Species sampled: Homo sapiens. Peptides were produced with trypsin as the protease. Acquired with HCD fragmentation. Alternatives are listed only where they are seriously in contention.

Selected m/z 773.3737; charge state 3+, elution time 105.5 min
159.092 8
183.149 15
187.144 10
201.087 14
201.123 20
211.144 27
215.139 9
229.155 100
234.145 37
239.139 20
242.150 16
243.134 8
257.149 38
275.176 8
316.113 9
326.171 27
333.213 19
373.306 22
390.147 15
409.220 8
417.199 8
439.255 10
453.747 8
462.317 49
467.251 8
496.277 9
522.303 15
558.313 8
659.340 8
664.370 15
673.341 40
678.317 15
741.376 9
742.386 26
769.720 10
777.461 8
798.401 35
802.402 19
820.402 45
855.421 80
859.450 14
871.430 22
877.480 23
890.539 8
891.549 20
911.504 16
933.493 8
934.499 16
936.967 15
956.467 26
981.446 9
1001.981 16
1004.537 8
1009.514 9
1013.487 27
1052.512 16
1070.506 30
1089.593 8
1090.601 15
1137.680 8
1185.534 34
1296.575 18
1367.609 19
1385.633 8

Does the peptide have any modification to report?
Yes, it bears acetylation on the N-terminus.

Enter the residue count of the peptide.
23 residues in total.

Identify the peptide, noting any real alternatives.
1) [+42.0106]-TISLTDFLAEDGGTGGGSTYVSK (99%)

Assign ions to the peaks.
internal LT-CO (187.144); internal AE (201.087); internal IS (201.123); internal LT (215.139); a2 (229.155); y2 (234.145); b2-H2O (239.139); b2 (257.149); internal AED (316.113); b3-H2O (326.171); y3 (333.213); internal SLTD (417.199); b4-H2O (439.255); y4 (496.277); b5 (558.313); b6 (673.341); y7 (741.376); y8 (798.401); b7-H2O (802.402); b7 (820.402); y9 (855.421); b8 (933.493); y10 (956.467); b9 (1004.537); y11 (1013.487); y12 (1070.506); y13 (1185.534); y14-H2O (1296.575); y15-H2O (1367.609)

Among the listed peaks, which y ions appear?
y2, y3, y4, y7, y8, y9, y10, y11, y12 and y13.

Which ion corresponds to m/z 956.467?
The ion at m/z 956.467 is y10, corresponding to the last 10 residues (TGGGSTYVSK), charge 1+.